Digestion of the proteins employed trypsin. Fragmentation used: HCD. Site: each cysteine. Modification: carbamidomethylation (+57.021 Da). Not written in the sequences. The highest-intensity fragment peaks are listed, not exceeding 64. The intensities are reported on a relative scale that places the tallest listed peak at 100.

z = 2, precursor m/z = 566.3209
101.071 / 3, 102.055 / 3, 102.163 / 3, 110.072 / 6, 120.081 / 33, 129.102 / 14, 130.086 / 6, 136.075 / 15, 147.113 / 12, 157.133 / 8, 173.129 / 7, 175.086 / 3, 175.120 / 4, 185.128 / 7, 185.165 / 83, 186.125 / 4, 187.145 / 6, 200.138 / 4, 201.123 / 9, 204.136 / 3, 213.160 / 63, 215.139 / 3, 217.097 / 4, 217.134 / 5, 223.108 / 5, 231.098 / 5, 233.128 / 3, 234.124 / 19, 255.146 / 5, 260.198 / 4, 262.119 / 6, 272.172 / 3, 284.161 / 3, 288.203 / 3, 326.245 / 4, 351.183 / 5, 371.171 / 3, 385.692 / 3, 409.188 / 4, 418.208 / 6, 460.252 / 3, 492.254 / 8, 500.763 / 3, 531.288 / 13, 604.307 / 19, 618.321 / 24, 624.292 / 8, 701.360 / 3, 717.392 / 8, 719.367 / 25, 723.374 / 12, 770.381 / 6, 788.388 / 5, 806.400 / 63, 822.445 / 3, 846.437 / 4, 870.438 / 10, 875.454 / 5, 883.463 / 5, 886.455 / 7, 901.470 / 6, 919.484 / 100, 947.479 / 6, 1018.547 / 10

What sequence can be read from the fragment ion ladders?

The 2+ precursor at m/z 566.3209 corresponds to a neutral mass of 1130.627 Da.

y ions, from the C-terminus, starting at water plus a proton (19.018):
y1 175.120: +156.102 = R
y2 272.172: +97.052 = P
y? 531.288: +259.116 = a gap (could be C(+57.02) + V, or K + M, or M + Q, in either order)
y? 618.321: +87.033 = S
y? 719.367: +101.046 = T
y? 806.400: +87.033 = S
y? 919.484: +113.084 = L/I
y? 1018.547: +99.063 = V
Mass difference, last y ion to MH+: 113.09 = L/I

b ladder, starting at 1.007 for a proton, read from the N-terminus:
b2 213.160: +212.153 = a gap (could be L/I + V, in either order)
b3 326.245: +113.085 = L/I

Partial sequence: LVLSTS(259.116 Da)PR. Leu and Ile weigh the same, so both are written L.

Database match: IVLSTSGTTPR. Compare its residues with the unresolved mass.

259.116 Da is GTT, whose residues add up to 259.117.
Total: 1130.630 Da calculated, 1130.627 Da from the precursor.

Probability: 99%
Peak labels: 175.120 y1 | 272.172 y2 | 531.288 y5 | 618.321 y6 | 719.367 y7 | 806.400 y8 | 919.484 y9 | 1018.547 y10 | 213.160 b2 | 326.245 b3 | 255.146 y2-17 | 701.360 y7-18 | 351.183 y7-18^2 | 788.388 y8-18 | 901.470 y9-18 | 185.165 a2 | 173.129 internal LS-28 | 201.123 internal LS